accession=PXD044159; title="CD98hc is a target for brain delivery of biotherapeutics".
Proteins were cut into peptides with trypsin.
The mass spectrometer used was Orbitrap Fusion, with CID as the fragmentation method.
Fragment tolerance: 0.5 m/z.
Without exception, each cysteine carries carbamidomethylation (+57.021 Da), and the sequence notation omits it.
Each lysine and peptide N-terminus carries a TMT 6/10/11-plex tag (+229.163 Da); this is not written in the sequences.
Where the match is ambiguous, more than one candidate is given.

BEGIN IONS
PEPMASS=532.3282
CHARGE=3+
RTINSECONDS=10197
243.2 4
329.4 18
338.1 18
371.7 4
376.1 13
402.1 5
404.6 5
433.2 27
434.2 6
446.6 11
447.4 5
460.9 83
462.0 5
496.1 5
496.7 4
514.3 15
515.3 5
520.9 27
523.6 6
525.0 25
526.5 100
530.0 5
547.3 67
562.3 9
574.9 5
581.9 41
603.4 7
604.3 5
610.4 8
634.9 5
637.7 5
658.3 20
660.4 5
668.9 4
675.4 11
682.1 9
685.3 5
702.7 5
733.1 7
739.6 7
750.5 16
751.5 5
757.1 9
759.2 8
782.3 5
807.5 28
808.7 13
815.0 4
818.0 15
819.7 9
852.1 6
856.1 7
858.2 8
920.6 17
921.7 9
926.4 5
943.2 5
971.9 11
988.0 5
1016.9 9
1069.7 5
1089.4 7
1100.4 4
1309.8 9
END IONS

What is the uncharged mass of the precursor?
Mass (neutral) 1593.963 Da, computed as (m/z − 1.00728) × 3.

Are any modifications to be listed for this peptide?
No, nothing to report.

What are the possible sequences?
FLLFGLQNGK
How sure: 99%

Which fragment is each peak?
y1	376.1
y2	433.2
y3	547.3
y4	675.4
y7²⁺	496.7
b3	603.4
b4	750.5
b5	807.5
b6	920.6
b6²⁺	460.9
b7²⁺	525.0
b8²⁺	581.9
y4-NH3	658.3
prec-H2O³⁺	526.5
y2 iso1	434.2
b4 iso1	751.5
b5 iso1	808.7
b6 iso1	921.7